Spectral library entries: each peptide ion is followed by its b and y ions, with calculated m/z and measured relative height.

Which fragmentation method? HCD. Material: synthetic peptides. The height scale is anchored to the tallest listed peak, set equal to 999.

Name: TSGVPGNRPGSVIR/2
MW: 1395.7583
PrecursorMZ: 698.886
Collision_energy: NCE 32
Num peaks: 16
175.119 999 y1+
189.087 63 b2+
246.108 330 b3+
345.177 230 b4+
526.802 90 y10++
531.325 19 y5+
576.336 103 y11++
604.847 45 y12++
613.294 33 b7+
628.378 149 y6+
769.395 133 b8+
784.479 12 y7+
1010.501 36 b11+
1052.596 44 y10+
1109.570 16 b12+
1222.654 179 b13+

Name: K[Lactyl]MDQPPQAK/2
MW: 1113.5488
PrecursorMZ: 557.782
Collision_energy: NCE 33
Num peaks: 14
147.113 303 y1+
218.150 111 y2+
332.164 158 b2+
346.208 26 y3+
443.261 186 y4+
447.191 220 b3+
449.210 20 b7++
540.314 999 y5+
575.249 92 b4+
668.373 131 y6+
672.302 40 b5+
783.400 391 y7+
897.413 27 b7+
914.440 243 y8+

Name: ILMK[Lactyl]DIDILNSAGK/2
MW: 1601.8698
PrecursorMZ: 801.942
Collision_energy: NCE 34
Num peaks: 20
147.113 99 y1+
204.134 181 y2+
227.175 844 b2+
275.171 148 y3+
358.216 74 b3+
362.203 234 y4+
476.246 523 y5+
558.332 43 b4+
589.330 472 y6+
623.338 78 y11++
673.359 73 b5+
688.858 64 y12++
702.414 270 y7+
745.400 94 y13++
817.441 523 y8+
901.470 82 b7+
930.525 368 y9+
1045.552 999 y10+
1245.668 573 y11+
1376.709 319 y12+

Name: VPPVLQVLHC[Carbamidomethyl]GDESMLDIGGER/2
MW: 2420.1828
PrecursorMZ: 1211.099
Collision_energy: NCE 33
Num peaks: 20
175.119 375 y1+
197.128 391 b2+
294.181 491 b3+
393.250 181 b4+
418.204 179 y4+
506.334 187 b5+
531.289 999 y5+
634.392 813 b6+
646.315 246 y6+
846.545 241 b8+
977.472 265 y9+
1106.515 339 y10+
1113.038 214 y20++
1161.564 821 y21++
1278.563 281 y12+
1438.594 500 y13+
1575.653 553 y14+
1688.737 435 y15+
1787.805 222 y16+
1915.864 169 y17+

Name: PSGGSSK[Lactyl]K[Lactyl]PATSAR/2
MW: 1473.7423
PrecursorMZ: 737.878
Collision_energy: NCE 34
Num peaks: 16
175.119 469 y1+
185.092 157 b2+
242.114 59 b3+
299.135 78 b4+
386.167 55 b5+
602.326 999 y6+
615.304 383 b12++
673.315 80 b7+
802.442 367 y7+
873.431 63 b8+
1002.558 128 y8+
1089.590 223 y9+
1176.622 107 y10+
1233.643 113 y11+
1290.665 206 y12+
1377.697 299 y13+

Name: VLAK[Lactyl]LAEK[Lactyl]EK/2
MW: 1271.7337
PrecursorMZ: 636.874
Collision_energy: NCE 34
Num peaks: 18
147.113 176 y1+
213.160 504 b2+
276.155 80 y2+
284.197 87 b3+
399.242 20 b7++
476.271 291 y3+
484.313 81 b4+
495.279 86 y7++
530.798 43 y8++
587.340 11 y9++
597.397 18 b5+
605.314 255 y4+
668.434 10 b6+
676.351 736 y5+
789.435 999 y6+
989.551 428 y7+
1060.589 913 y8+
1173.672 97 y9+

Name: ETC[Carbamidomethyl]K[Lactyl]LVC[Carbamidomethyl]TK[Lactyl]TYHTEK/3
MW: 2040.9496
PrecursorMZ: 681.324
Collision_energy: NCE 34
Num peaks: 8
147.113 740 y1+
276.155 140 y2+
377.203 688 y3+
514.262 740 y4+
677.325 495 y5+
778.373 999 y6+
978.489 563 y7+
1079.537 914 y8+

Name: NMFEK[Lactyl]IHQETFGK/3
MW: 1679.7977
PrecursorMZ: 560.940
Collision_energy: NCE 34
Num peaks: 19
147.113 671 y1+
204.134 578 y2+
246.091 236 b2+
351.203 369 y3+
393.159 104 b3+
423.709 323 y7++
452.250 226 y4+
480.251 101 y8++
580.309 458 y9++
581.293 264 y5+
644.830 594 y10++
709.352 417 y6+
718.364 612 y11++
739.343 52 b11++
783.885 54 y12++
846.410 999 y7+
959.495 396 y8+
1159.611 215 y9+
1288.653 56 y10+